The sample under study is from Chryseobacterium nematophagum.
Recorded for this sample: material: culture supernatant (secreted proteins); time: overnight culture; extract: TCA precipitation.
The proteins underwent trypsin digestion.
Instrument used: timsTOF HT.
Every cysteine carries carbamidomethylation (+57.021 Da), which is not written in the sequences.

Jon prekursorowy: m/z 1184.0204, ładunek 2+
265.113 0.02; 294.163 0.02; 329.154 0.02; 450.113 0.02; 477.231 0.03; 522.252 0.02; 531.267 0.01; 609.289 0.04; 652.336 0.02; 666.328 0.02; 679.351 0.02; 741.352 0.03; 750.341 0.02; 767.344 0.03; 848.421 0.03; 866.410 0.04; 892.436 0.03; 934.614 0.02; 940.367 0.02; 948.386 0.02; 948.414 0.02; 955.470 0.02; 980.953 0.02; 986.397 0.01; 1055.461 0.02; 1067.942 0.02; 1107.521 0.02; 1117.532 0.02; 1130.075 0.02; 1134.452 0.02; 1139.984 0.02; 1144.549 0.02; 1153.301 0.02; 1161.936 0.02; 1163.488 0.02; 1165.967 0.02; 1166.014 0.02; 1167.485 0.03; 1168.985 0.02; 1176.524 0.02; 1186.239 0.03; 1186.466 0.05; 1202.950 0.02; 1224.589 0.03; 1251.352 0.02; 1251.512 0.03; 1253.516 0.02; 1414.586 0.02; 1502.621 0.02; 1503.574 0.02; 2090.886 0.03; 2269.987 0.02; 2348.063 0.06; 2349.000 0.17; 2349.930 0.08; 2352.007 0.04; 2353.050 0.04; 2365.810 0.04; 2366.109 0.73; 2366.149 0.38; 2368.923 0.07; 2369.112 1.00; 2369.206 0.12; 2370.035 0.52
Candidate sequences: {"GTTYVSGTVSYSSEQDNNDNTK": "90%"}
Mods: none | Precursor error: +4.9 ppm | Matched intensity: 6% | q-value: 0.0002 | Order taken from the database: G1-V5, G7-T8, S12-E14, Q15-N18, D19-K22
Annotated peaks:
265.113 0.02 ?; 294.163 0.02 ?; 329.154 0.02 ?; 450.113 0.02 ?; 477.231 0.03 y4; 522.252 0.02 b5; 531.267 0.01 ?; 609.289 0.04 b6; 652.336 0.02 ?; 666.328 0.02 ?; 679.351 0.02 ?; 741.352 0.03 ?; 750.341 0.02 ?; 767.344 0.03 b8; 848.421 0.03 b9-18; 866.410 0.04 b9; 892.436 0.03 ?; 934.614 0.02 ?; 940.367 0.02 ?; 948.386 0.02 ?; 948.414 0.02 y8; 955.470 0.02 ?; 980.953 0.02 ?; 986.397 0.01 ?; 1055.461 0.02 ?; 1067.942 0.02 ?; 1107.521 0.02 ?; 1117.532 0.02 ?; 1130.075 0.02 ?; 1134.452 0.02 ?; 1139.984 0.02 ?; 1144.549 0.02 ?; 1153.301 0.02 ?; 1161.936 0.02 ?; 1163.488 0.02 ?; 1165.967 0.02 ?; 1166.014 0.02 ?; 1167.485 0.03 ?; 1168.985 0.02 ?; 1176.524 0.02 ?; 1186.239 0.03 ?; 1186.466 0.05 ?; 1202.950 0.02 ?; 1224.589 0.03 ?; 1251.352 0.02 ?; 1251.512 0.03 y11; 1253.516 0.02 ?; 1414.586 0.02 y12; 1502.621 0.02 ?; 1503.574 0.02 ?; 2090.886 0.03 y19-17; 2269.987 0.02 ?; 2348.063 0.06 ?; 2349.000 0.17 ?; 2349.930 0.08 ?; 2352.007 0.04 ?; 2353.050 0.04 ?; 2365.810 0.04 ?; 2366.109 0.73 ?; 2366.149 0.38 ?; 2368.923 0.07 ?; 2369.112 1.00 ?; 2369.206 0.12 ?; 2370.035 0.52 ?